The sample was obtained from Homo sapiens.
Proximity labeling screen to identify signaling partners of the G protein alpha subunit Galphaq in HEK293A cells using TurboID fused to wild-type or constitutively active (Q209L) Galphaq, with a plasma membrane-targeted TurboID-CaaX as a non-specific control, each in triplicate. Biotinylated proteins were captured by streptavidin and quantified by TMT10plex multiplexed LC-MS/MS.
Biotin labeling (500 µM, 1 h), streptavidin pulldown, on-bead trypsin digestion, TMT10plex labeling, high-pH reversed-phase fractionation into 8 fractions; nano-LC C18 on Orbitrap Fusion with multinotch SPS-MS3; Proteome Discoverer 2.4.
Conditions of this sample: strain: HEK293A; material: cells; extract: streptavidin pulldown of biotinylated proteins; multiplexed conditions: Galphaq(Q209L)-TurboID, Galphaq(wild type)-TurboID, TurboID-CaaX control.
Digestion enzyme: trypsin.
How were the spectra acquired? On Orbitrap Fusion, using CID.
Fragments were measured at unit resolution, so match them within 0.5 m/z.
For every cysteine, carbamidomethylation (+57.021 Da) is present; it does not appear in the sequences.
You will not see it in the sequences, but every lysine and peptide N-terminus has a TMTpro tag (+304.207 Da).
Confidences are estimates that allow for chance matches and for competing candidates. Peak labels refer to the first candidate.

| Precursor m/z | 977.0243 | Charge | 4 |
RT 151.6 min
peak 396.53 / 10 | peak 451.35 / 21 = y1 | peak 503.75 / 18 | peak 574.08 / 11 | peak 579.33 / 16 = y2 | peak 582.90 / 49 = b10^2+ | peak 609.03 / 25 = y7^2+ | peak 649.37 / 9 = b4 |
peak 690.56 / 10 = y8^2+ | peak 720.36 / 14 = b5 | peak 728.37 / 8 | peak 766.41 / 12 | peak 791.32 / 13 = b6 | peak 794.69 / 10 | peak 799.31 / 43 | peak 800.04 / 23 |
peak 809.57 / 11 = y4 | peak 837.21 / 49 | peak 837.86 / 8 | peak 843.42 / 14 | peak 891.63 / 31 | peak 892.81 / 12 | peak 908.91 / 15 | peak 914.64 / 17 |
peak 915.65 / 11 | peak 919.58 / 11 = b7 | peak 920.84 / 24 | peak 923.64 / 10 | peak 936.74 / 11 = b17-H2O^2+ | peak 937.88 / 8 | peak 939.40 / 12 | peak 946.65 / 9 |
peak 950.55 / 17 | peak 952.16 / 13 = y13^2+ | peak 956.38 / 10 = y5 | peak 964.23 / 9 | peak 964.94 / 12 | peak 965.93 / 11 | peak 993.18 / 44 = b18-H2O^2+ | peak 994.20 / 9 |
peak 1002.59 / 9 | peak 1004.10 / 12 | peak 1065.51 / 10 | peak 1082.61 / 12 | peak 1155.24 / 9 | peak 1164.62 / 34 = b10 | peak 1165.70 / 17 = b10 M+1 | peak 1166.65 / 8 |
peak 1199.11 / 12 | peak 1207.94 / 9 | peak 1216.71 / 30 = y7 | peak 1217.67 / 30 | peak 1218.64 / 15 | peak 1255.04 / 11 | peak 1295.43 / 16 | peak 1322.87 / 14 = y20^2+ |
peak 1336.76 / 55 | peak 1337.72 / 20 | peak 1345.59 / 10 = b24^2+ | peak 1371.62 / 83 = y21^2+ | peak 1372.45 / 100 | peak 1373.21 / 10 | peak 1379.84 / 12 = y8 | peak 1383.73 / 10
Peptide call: AAMAAAQSGTPGPVFVELPVDVLYPYFMVQK (prob. 90%)
Calculated mass: 3904.0804 Da
Mass error: -3.2 ppm
Intensity explained: 38%
Backbone bonds with an ion: 13 of 30
Protein: 2-hydroxyacyl-CoA lyase 2 (ILVBL, A1L0T0)
Location: 191-221
Taxon: Homo sapiens
Measured neutral mass: 3904.068 Da
Order not shown by the fragments: A1-A4, S8-T10, G12-L18, P19-L23, P25-Y26, M28-V29